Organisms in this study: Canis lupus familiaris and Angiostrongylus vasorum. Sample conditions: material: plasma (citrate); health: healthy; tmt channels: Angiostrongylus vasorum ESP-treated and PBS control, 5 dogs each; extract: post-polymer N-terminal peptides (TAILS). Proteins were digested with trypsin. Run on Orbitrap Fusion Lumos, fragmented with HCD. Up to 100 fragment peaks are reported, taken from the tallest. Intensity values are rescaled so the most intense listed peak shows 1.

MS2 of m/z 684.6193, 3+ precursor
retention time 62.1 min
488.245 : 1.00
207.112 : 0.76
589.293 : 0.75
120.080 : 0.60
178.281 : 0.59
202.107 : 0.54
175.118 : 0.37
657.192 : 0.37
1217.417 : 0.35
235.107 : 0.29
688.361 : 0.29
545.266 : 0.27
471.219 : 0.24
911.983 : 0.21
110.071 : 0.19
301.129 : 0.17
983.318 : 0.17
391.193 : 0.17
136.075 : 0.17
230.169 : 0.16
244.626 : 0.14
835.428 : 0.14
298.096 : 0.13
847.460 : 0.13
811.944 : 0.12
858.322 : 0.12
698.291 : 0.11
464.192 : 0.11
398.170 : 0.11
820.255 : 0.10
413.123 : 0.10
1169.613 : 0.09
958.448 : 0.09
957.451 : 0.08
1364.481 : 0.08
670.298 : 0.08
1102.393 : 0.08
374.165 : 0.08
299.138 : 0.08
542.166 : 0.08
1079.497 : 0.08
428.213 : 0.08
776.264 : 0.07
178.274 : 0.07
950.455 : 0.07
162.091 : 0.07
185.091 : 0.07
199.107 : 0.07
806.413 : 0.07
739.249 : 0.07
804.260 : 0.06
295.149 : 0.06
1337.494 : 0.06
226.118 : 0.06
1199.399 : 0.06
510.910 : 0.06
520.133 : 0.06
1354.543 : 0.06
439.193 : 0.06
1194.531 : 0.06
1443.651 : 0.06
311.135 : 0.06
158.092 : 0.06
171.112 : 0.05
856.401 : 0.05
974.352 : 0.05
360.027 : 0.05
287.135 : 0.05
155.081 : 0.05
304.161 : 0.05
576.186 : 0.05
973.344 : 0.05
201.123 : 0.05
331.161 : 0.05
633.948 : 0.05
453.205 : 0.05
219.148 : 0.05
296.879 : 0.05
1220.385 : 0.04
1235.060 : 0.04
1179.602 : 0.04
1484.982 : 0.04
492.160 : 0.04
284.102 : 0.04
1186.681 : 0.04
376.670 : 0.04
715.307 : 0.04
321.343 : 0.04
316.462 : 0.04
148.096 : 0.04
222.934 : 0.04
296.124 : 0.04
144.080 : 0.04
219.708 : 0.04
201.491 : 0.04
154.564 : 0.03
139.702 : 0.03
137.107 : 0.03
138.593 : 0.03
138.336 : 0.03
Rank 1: SFYYHC(+57.02)DEDFVTPSER
Match confidence: high, 99%
Monoisotopic mass: 2050.8367 Da
Precursor error: -0.3 ppm
Intensity explained: 61%
Bonds covered: 13 of 15
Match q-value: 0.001
Protein: Complement factor H (CFH, A0A8C0S2A6)
Residues: 350-365
Observed mass: 2050.836 Da
Residues the ladder does not order: S1-F2, Y4-H5
Peak labels:
| m/z | ion |
|---|---|
| 175.118 | y1 +R |
| 304.161 | y2 +E |
| 391.193 | y3 +S |
| 488.245 | y4 +P |
| 244.626 | y4++ |
| 589.293 | y5 +T |
| 295.149 | y5++ |
| 688.361 | y6 +V |
| 835.428 | y7 +F |
| 950.455 | y8 +D |
| 1079.497 | y9 +E |
| 1194.531 | y10 +D |
| 1354.543 | y11 +C(+57.02) |
| 235.107 | b2 +SF |
| 398.170 | b3 +Y |
| 698.291 | b5 +YH |
| 858.322 | b6 +C(+57.02) |
| 973.344 | b7 +D |
| 1102.393 | b8 +E |
| 1217.417 | b9 +D |
| 1364.481 | b10 +F |
| 158.092 | y1-NH3 |
| 287.135 | y2-NH3 |
| 374.165 | y3-NH3 |
| 471.219 | y4-NH3 |
| 1199.399 | b9-H2O |
| 207.112 | a2 |
| 670.298 | a5 |
| 171.112 | TP-CO internal |
| 185.091 | PS internal |
| 199.107 | TP internal |
| 201.123 | VT internal |
| 298.096 | HC(+57.02) internal |
| 301.129 | YH internal |
| 311.135 | FY internal |
| 413.123 | HC(+57.02)D internal |
| 464.192 | YYH internal |
| 520.133 | C(+57.02)DED internal |
| 542.166 | HC(+57.02)DE internal |
| 576.186 | YHC(+57.02)D internal |
| 110.071 | immonium H |
| 120.080 | immonium F |
| 136.075 | immonium Y |
| 974.352 | b7 isotope |